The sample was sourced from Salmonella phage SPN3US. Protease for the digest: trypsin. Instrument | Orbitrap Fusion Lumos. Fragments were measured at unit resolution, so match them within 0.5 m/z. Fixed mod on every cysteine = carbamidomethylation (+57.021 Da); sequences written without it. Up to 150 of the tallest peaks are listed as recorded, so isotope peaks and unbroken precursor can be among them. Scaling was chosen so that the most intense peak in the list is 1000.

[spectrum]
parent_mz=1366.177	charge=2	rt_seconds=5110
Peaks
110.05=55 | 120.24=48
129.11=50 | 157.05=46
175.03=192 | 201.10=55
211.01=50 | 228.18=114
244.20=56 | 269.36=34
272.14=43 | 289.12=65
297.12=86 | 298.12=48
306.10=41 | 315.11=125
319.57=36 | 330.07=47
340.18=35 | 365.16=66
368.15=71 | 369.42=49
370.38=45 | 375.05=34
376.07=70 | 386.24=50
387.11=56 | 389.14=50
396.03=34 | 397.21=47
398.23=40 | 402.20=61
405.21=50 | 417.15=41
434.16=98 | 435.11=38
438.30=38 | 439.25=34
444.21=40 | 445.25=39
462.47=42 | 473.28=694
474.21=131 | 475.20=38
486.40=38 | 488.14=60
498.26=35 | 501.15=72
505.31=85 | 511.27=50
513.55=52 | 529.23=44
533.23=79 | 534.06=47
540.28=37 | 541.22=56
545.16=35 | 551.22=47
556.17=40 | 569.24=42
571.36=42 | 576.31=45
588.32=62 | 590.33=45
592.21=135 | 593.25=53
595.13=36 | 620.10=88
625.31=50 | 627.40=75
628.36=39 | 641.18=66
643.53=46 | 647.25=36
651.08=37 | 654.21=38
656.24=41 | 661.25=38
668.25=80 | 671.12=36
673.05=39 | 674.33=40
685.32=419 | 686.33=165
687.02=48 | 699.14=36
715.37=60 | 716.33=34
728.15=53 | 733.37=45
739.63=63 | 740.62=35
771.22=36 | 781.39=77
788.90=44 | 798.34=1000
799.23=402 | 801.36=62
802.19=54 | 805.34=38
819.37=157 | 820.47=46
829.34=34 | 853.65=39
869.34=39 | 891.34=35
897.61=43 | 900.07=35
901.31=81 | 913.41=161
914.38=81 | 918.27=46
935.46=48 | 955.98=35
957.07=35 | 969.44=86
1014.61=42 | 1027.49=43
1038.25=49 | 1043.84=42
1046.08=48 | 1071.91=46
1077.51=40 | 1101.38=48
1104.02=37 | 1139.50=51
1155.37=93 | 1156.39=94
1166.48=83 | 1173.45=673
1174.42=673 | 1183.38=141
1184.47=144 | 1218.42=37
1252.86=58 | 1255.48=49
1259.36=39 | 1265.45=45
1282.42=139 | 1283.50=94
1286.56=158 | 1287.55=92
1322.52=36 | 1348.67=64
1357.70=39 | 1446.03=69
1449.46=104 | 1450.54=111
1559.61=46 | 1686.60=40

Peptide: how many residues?
Length: 24 residues.

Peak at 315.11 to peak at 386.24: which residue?
Gap 71.13: alanine (A), residue mass 71.04.

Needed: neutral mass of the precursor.
First m/z − 1.00728, then × 2: 2730.339 Da.

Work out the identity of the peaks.
* 798.34 = y7
* 473.28 = y4
* 1173.45 = y10
* 685.32 = y6
* 799.23 = y7+i
* 175.03 = y1
* 913.41 = y8
* 1286.56 = y11
* 819.37 = b8
* 1183.38 = b11
* 1282.42 = b12
* 474.21 = y4+i
* 315.11 = b3
* 228.18 = b2
* 1450.54 = y12+i
* 1449.46 = y12
* 1283.50 = b12+i
* 1156.39 = y10-NH3
* 1155.37 = a11 or y10-H2O
* 1287.55 = y11+i
* 297.12 = b3-H2O
* 505.31 = a5
* 1166.48 = b11-NH3
* 901.31 = b9-NH3
* 914.38 = y8+i
* 668.25 = y6-NH3
* 533.23 = b5
* 368.15 = b4-H2O
* 289.12 = y2
* 588.32 = y5
* 801.36 = b8-H2O
* 402.20 = y3
* 110.05 = H immonium
* 211.01 = b2-NH3
* 386.24 = b4
* 820.47 = b8+i
* 918.27 = b9
* 157.05 = y1-H2O
* 590.33 = b6
* 1265.45 = b12-NH3

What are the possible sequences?
#1 VQSAFGNDVQHVYLPYDLPDALNR, probability 99%